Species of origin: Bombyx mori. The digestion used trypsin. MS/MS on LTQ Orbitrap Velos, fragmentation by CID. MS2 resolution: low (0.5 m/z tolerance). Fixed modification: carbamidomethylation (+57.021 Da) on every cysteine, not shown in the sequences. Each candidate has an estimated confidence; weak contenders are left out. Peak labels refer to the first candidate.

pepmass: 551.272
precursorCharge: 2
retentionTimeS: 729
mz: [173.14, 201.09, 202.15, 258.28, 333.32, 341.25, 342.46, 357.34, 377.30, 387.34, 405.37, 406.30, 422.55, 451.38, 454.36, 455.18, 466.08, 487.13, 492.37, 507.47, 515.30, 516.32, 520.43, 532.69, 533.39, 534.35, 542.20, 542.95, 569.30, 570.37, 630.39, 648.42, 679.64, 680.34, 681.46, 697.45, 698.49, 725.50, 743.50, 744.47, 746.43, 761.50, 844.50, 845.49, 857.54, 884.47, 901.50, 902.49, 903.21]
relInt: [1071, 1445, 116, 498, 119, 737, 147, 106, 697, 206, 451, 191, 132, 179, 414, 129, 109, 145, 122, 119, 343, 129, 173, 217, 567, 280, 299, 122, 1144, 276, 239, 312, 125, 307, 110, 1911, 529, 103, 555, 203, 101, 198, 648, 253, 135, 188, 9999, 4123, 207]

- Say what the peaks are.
  341.25 = y3 +NAH; 454.36 = y4 +I; 569.30 = y5 +D; 697.45 = y6 +Q; 844.50 = y7 +F; 901.50 = y8 +G; 201.09 = b2 +TV; 258.28 = b3 +G; 405.37 = b4 +F; 533.39 = b5 +Q; 648.42 = b6 +D; 761.50 = b7 +I; 680.34 = y6-17; 387.34 = b4-18; 515.30 = b5-18; 630.39 = b6-18; 743.50 = b7-18; 173.14 = a2; 377.30 = a4; 455.18 = y4 13C; 570.37 = y5 13C; 681.46 = y6-17 13C; 698.49 = y6 13C; 845.49 = y7 13C; 902.49 = y8 13C

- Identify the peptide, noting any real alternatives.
  TVGFQDINAH (prob. 0.99)